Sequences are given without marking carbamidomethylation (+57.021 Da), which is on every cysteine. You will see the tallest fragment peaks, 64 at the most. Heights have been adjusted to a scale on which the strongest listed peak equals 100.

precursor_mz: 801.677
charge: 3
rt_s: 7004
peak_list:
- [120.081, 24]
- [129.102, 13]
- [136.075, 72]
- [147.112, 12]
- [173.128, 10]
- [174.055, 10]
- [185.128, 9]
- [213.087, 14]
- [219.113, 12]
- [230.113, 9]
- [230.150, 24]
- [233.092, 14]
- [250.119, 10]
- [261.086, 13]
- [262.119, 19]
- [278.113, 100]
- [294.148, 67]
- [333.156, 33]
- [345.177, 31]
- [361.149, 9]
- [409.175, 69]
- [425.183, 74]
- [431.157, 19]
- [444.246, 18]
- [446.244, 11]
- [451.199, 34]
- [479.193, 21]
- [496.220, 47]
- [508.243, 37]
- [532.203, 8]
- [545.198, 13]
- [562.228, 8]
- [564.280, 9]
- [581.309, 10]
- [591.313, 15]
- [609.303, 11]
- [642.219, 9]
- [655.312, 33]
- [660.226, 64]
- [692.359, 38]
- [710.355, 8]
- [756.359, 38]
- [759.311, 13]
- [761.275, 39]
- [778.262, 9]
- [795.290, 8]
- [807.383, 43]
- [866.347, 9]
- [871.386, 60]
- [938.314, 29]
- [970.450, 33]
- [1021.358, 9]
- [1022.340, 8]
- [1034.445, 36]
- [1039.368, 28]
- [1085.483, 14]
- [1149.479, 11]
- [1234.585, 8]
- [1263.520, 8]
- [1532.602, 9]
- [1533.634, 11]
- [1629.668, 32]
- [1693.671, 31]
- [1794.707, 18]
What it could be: {"YNFAITPDW(+31.99)NDYDTFVDM(+15.99)K": "high, 85%", "something else": "very low, 15%"}
PTMs: dioxidation on W9 and oxidation on M18; Share of listed intensity explained: 81%; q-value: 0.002; Organism: Staphylococcus aureus; Residues the ladder does not order: Y1-N2, P7-W9
Matched peaks:
- b2, 278.113
- b3, 425.183
- Imm-Y, 136.075
- y3, 409.175
- y2, 294.148
- int PDW(+31.99)ND, 660.226
- y7, 871.386
- b4, 496.220
- y7-CH4SO, 807.383
- y6-CH4SO, 692.359
- y6, 756.359
- y4, 508.243
- y8, 1034.445
- int NFA, 333.156
- y5, 655.312
- y8-CH4SO, 970.450
- y13-CH4SO, 1629.668
- y3-CH4SO, 345.177
- y13, 1693.671
- Imm-F, 120.081
- y2-CH4SO, 230.150
- b4-NH3, 479.193
- int NF, 262.119
- int PDW(+31.99), 431.157
- y4-CH4SO, 444.246
- y14, 1794.707
- y5-CH4SO, 591.313
- int PD, 213.087
- y9-CH4SO, 1085.483
- y1-H2O, 129.102
- int PDW(+31.99)N, 545.198
- b2-NH3, 261.086
- int FA, 219.113
- y1, 147.112
- y9, 1149.479
- b5, 609.303
- a2, 250.119
- a5, 581.309
- int AI, 185.128
- y10, 1263.520
- int TPDW(+31.99), 532.203
- b6, 710.355

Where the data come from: Sample organism: Staphylococcus aureus. Proteins were digested with trypsin. Spectrometer: Orbitrap Fusion Lumos.